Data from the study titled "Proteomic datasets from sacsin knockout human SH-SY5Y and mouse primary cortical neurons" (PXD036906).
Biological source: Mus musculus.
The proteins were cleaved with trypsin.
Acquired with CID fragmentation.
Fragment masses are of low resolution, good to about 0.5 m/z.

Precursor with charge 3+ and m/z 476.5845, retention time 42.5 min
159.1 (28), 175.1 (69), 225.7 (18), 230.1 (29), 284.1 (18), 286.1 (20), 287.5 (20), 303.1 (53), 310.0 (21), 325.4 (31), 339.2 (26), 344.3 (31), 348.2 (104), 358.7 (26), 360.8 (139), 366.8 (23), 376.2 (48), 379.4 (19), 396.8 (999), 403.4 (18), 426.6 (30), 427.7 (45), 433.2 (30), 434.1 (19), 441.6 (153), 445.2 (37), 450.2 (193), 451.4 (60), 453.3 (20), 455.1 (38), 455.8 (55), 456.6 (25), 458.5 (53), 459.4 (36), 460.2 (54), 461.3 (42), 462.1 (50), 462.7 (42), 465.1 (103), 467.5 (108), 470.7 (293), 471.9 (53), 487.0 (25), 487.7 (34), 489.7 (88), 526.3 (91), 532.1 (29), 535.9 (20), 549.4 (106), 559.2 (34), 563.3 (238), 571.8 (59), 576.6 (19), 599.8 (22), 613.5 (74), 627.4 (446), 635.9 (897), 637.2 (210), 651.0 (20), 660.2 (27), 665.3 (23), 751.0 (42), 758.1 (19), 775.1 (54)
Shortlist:
#1 (+229.16)-RYQDWFQR, 0.99
PTMs: a TMT 6/10/11-plex tag on the N-terminus | Chemical formula: C63[13C]4H95N18[15N]O16 | Monoisotopic mass: 1426.7309 Da | Precursor error: +0.6 ppm | Backbone bonds with an ion: 6 of 7 | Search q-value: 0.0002 | Organism: Mus musculus | Order taken from the database: R1-Y2
Interpreted peaks:
159.1 28 imm. W
175.1 69 y1
225.7 18 unassigned
230.1 29 unassigned
284.1 18 unassigned
286.1 20 unassigned
287.5 20 unassigned
303.1 53 y2
310.0 21 unassigned
325.4 31 unassigned
339.2 26 unassigned
344.3 31 unassigned
348.2 104 unassigned
358.7 26 unassigned
360.8 139 unassigned
366.8 23 unassigned
376.2 48 y5++
379.4 19 unassigned
396.8 999 b4++
403.4 18 unassigned
426.6 30 unassigned
427.7 45 unassigned
433.2 30 unassigned
434.1 19 unassigned
441.6 153 unassigned
445.2 37 unassigned
450.2 193 y3
451.4 60 unassigned
453.3 20 unassigned
455.1 38 unassigned
455.8 55 unassigned
456.6 25 unassigned
458.5 53 unassigned
459.4 36 unassigned
460.2 54 unassigned
461.3 42 unassigned
462.1 50 unassigned
462.7 42 unassigned
465.1 103 unassigned
467.5 108 unassigned
470.7 293 precursor-H2O+++
471.9 53 unassigned
487.0 25 unassigned
487.7 34 unassigned
489.7 88 b5++
526.3 91 unassigned
532.1 29 unassigned
535.9 20 unassigned
549.4 106 b2
559.2 34 unassigned
563.3 238 b6++
571.8 59 unassigned
576.6 19 unassigned
599.8 22 unassigned
613.5 74 unassigned
627.4 446 b7++
635.9 897 unassigned
637.2 210 unassigned
651.0 20 unassigned
660.2 27 unassigned
665.3 23 unassigned
751.0 42 unassigned
758.1 19 unassigned
775.1 54 unassigned